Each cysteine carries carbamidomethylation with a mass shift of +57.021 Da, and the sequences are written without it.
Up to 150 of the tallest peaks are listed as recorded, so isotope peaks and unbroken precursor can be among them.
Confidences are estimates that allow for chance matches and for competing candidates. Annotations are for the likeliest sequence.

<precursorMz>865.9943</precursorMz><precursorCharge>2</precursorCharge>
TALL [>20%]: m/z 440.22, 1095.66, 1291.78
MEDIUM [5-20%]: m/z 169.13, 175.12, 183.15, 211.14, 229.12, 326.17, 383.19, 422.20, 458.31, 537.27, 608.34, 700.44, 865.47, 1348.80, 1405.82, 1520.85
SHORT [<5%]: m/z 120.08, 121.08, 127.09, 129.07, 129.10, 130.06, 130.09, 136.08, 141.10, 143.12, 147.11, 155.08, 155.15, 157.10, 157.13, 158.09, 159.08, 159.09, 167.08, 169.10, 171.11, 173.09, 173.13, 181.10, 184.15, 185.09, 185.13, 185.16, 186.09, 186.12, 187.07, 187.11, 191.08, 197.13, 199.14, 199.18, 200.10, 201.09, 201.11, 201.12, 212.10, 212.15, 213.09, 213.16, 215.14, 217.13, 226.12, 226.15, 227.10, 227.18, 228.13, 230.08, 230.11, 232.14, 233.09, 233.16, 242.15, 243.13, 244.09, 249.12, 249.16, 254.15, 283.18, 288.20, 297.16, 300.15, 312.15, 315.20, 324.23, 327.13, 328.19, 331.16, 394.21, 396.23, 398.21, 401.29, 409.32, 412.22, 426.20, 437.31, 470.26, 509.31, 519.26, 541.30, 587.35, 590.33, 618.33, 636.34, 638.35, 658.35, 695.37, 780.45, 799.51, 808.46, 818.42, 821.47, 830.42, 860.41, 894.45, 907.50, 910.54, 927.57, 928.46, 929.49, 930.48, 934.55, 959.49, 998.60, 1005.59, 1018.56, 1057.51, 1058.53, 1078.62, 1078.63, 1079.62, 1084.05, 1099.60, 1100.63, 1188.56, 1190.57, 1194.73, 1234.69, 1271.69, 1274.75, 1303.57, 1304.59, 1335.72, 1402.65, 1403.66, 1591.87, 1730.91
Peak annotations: y1 (175.12), y2 (288.20), y3 (401.29), y4 (458.31), y5 (587.35), y6 (700.44), y7 (799.51), y8 (927.57), y9 (998.60), y10 (1095.66), y11 (1194.73), y12 (1291.78), y13 (1348.80), y14 (1405.82), y15 (1520.85), b2 (211.14), b3 (326.17), b4 (383.19), b5 (440.22), b6 (537.27), b7 (636.34), y1-NH3 (158.09), y8-NH3 (910.54), y10-NH3 (1078.63), y12-NH3 (1274.75), b5-H2O (422.20), b6-H2O (519.26), b7-H2O (618.33), a2 (183.15), a5 (412.22), a7 (608.34), int(GP-CO) (127.09), int(PA-CO) (141.10), int(GL-CO) (143.12), int(GP) (155.08), int(AD-CO) (159.08), int(PA) (169.10), int(PV-CO) (169.13), int(GL) (171.11), int(VL-CO) (185.16), int(AD) (187.07), int(PV) (197.13), int(LL-CO) (199.18), int(AQ) (200.10), int(GGP) (212.10), int(VL) (213.16), int(LE-CO) (215.14), int(LL) (227.18), int(QV) (228.13), int(DGG) (230.08), int(LE) (243.13), int(ADG) (244.09), int(GPV) (254.15), int(PAQ) (297.16), int(LEG) (300.15), int(DGGP) (327.13), int(VPAQ) (396.23), int(QVLE) (470.26), int(PAQVL) (509.31), int(PAQVLE) (638.35), a2 iso1 (184.15), b2 iso1 (212.15)
Best candidate: [+26.0157]-IADGGPVPAQVLEGLLR (confidence 85%)
PTMs: an acetaldehyde adduct on the N-terminus
Mass error: +0.8 ppm
Explained intensity: 76%
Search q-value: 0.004
Residues the ladder does not order: I1-A2

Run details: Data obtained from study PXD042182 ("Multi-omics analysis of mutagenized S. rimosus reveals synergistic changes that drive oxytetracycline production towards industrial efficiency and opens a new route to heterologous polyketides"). The sample was sourced from Streptomyces rimosus subsp. rimosus. For digestion, trypsin was used. Mass spectrometer used: Q Exactive HF. Fragment m/z values are singly charged equivalents where a charge could be assigned, and as recorded otherwise.